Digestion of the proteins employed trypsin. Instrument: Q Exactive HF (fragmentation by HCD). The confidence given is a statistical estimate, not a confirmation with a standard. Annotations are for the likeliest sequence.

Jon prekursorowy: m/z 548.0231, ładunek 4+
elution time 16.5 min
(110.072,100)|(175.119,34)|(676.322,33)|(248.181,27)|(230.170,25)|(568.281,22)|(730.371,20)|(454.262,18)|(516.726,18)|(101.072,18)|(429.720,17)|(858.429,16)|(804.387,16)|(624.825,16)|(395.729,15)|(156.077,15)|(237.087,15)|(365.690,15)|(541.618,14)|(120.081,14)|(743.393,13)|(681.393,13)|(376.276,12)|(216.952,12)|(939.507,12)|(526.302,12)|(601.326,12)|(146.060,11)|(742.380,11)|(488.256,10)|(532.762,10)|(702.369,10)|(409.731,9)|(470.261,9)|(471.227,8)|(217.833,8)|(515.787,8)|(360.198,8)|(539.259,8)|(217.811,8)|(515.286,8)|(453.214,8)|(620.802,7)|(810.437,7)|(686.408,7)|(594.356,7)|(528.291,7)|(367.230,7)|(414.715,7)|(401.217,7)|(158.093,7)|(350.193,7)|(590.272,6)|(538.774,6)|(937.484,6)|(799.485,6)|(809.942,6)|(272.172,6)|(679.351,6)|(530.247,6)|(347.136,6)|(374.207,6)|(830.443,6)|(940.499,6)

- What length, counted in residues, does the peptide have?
  17 residues.

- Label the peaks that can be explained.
  y1 +R (175.119) | y3 +AN (360.198) | y4 +Q (488.256) | y6 +GM (676.322) | y7 +Q (804.387) | y8^2 +H (471.227) | y11^2 +N[+0.9840]AL (620.802) | b1 +[+229.1629]-H (367.230) | b3 +LN (594.356) | b4 +S (681.393) | b5^2 +H (409.731) | b7^2 +MN[+0.9840] (532.762) | b8^2 +A (568.281) | b9^2 +L (624.825) | y1-NH3 (158.093) | b5-NH3^2 (401.217) | immonium Q (101.072) | immonium H (110.072) | cleaved tag (230.170)

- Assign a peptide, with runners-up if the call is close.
  - [+229.1629]-HLNSHMN[+0.9840]ALHQGMQANR (confidence 98%)

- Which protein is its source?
  Glucose-6-phosphate 1-dehydrogenase (G6pdx, P05370), residues 120 to 136.

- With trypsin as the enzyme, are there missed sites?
  No missed sites.

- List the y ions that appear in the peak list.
  y1, y3, y4, y6, y7, y8 and y11.